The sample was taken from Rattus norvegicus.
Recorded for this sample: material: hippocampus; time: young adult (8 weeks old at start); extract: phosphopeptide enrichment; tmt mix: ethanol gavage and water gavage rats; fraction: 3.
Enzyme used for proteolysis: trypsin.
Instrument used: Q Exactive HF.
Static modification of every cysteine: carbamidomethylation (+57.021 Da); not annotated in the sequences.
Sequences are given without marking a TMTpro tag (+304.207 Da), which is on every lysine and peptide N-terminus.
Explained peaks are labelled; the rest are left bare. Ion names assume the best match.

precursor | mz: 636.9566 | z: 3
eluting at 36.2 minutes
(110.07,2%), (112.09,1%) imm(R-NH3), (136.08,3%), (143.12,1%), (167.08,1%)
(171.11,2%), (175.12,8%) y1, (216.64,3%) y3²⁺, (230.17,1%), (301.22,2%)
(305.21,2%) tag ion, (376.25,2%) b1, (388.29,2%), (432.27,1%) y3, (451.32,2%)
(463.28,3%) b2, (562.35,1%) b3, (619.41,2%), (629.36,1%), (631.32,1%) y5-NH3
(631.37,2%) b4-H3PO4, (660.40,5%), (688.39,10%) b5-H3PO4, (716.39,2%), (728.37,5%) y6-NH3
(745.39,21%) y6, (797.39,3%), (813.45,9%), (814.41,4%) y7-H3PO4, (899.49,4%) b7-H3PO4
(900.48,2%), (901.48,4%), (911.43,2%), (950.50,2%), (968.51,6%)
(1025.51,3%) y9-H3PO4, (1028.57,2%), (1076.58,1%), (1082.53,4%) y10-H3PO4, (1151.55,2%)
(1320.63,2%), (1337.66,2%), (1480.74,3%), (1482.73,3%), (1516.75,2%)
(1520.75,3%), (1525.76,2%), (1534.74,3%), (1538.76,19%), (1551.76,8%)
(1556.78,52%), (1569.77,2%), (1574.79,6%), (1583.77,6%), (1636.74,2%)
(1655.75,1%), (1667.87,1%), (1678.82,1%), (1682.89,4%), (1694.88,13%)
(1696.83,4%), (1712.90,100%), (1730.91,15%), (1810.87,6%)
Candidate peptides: {"ASVS(ph)GPNS(ph)PSETRR": 0.99}
Mods: phosphorylation on S4 and phosphorylation on S8
Chemical formula: C65[13C]7H124N22[15N]2O32P2
Intensity explained: 19%
Backbone bonds with an ion: 6 of 13
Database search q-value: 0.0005
Protein match: E3 ubiquitin-protein ligase Midline-1 (Mid1, P82458)
Measured neutral mass: 1907.848 Da